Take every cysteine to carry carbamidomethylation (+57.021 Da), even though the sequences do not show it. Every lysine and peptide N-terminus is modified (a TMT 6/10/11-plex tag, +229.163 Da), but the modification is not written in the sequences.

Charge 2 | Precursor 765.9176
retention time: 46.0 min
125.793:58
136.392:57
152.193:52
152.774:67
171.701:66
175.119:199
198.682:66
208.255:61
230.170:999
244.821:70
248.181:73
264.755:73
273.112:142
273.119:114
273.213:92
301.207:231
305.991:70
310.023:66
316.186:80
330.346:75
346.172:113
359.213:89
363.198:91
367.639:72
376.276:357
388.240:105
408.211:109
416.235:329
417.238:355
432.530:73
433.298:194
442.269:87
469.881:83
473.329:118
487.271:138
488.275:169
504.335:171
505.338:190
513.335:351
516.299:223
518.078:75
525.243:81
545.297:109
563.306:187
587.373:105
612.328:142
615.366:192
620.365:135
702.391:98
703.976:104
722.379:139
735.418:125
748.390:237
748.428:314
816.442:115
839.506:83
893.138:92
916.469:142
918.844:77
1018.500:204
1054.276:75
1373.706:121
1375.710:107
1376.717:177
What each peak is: 376.28 = y1, 513.34 = y2, 916.47 = y6, 301.21 = b1, 388.24 = b2, 516.30 = b3, 615.37 = b4, 816.44 = b6, 1018.50 = b8, 273.21 = a1, 587.37 = a4, 230.17 = cleaved tag
Proposed peptide: ASQVSNSDHK, 0.99
Modified residues: only the fixed ones; Formula: C58[13C]8H109N17[15N]2O22; Precursor error: +0.2 ppm; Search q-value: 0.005; Species: Homo sapiens; Neutral mass: 1529.821 Da; Order not shown by the fragments: S5-N6, S7-D8

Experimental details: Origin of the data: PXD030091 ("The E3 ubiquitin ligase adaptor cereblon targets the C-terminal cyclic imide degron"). The study covers Homo sapiens and Bos taurus. Sample details: strain: HEK293T; material: cells. Proteins were proteolysed with trypsin. Run on Orbitrap Fusion Lumos, fragmented with HCD.